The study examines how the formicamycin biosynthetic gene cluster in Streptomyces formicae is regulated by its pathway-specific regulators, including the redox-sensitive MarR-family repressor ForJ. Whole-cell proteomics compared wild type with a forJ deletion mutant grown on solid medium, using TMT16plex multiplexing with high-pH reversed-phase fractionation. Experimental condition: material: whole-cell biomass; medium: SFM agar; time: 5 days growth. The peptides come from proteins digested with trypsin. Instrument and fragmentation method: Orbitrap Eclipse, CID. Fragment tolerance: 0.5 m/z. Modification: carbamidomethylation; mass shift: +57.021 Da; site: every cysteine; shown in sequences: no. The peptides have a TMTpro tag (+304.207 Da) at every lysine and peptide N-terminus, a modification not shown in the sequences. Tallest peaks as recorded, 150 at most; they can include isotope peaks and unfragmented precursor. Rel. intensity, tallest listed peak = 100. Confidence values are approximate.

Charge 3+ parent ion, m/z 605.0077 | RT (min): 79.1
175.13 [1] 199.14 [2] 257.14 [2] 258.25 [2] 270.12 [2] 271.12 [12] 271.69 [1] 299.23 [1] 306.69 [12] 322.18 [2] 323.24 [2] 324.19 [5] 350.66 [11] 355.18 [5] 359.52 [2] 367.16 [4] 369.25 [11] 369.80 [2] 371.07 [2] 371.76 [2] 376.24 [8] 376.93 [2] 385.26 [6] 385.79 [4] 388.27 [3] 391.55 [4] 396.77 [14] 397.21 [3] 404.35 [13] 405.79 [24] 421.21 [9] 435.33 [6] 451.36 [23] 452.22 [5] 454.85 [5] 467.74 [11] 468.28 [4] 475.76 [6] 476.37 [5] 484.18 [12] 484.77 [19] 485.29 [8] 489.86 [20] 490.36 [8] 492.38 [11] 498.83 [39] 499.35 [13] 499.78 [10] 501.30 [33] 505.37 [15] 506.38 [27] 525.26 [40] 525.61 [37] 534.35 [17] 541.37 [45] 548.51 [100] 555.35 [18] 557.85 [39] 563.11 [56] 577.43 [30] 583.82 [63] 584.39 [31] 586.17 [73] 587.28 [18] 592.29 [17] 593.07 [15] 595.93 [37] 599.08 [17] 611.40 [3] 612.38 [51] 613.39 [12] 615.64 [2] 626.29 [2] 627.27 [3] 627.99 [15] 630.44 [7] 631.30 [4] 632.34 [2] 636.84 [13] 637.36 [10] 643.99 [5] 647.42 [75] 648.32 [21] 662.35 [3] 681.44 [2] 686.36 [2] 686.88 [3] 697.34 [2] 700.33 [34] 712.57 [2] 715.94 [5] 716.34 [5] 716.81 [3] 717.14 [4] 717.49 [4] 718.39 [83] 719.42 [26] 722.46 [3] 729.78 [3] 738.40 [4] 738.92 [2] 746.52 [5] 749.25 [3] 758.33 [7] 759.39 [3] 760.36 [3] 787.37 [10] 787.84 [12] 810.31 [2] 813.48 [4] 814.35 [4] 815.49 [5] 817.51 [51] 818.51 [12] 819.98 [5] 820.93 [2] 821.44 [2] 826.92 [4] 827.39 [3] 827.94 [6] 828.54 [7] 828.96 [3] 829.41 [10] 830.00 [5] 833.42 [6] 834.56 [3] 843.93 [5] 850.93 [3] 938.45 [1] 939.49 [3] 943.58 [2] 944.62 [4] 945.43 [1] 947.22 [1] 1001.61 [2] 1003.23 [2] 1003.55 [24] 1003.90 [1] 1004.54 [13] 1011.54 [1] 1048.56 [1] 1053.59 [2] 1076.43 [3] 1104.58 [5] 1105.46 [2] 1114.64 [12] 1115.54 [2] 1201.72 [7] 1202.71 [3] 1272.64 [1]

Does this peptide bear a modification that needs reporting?
Modifications to report: none.

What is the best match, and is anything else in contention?
VHAPTWVAPEVFR (99%)

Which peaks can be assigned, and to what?
271.12 b2^2; 306.69 b3^2; 322.18 y2; 350.66 y6-18^2; 376.24 a1; 404.35 b1; 405.79 b5^2; 421.21 y3; 489.86 b6-18^2; 498.83 b6^2; 541.37 b2; 548.51 b7^2; 583.82 b8^2; 592.29 y10-18^2; 599.08 precursor-18^3; 612.38 b3; 613.39 b3 isotope; 627.99 y11-18^2; 636.84 y11^2; 647.42 y5; 648.32 y5 isotope; 718.39 y6; 719.42 y6 isotope; 746.52 b11^2; 817.51 y7; 818.51 y7 isotope; 819.98 b12^2; 1003.55 y8; 1104.58 y9; 1105.46 y9 isotope; 1201.72 y10; 1202.71 y10 isotope

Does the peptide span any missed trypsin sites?
Count: 0.

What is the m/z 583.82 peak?
The signal at m/z 583.82 is annotated b8^2: the first 8 residues (VHAPTWVA), charge 2+.

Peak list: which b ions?
b1, b2, b3, b5, b6, b7, b8, b11 and b12.